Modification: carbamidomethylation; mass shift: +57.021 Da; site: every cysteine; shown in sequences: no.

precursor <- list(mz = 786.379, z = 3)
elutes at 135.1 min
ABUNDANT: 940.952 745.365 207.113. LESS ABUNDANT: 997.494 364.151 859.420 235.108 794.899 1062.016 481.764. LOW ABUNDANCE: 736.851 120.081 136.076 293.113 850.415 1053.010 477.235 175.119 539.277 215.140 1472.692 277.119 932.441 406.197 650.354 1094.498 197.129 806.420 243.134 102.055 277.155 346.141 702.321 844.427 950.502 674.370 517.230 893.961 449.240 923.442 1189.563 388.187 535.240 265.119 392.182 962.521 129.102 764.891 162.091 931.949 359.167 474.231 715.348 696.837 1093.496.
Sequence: SFEIYEVPWEDRMSLVNSR [secure, 99%]
Mods: none | Molecular formula: C105H157N27O33S | Theoretical neutral mass: 2356.1158 Da | Matched intensity: 93% | Protein match: Cystatin-S (CST4, P01036) | Organism: Homo sapiens | Measured neutral mass: 2356.115 Da | Stretches of unproven order: S1-F2, W9-E10, M13-S18
Interpreted peaks: y1 175.119 | y7 806.420 | y8 962.521 | y8^2 481.764 | y9^2 539.277 | y11^2 696.837 | y12^2 745.365 | y13^2 794.899 | y14^2 859.420 | y15^2 940.952 | y16^2 997.494 | y17^2 1062.016 | b2 235.108 | b3 364.151 | b4 477.235 | y3-NH3 359.167 | y10-NH3 1189.563 | y12-NH3 1472.692 | y12-NH3^2 736.851 | y15-H2O^2 931.949 | y15-NH3^2 932.441 | y17-H2O^2 1053.010 | b3-H2O 346.141 | a2 207.113 | a4 449.240 | internal VP 197.129 | internal EI-CO 215.140 | internal EI 243.134 | internal YE-CO 265.119 | internal FE 277.119 | internal IY 277.155 | internal YE 293.113 | internal EIY-H2O 388.187 | internal YEV 392.182 | internal EIY 406.197 | internal EIYE 535.240 | E immonium 102.055 | F immonium 120.081 | Y immonium 136.076

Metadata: The biological source of the sample is Homo sapiens. Fragmentation method: HCD.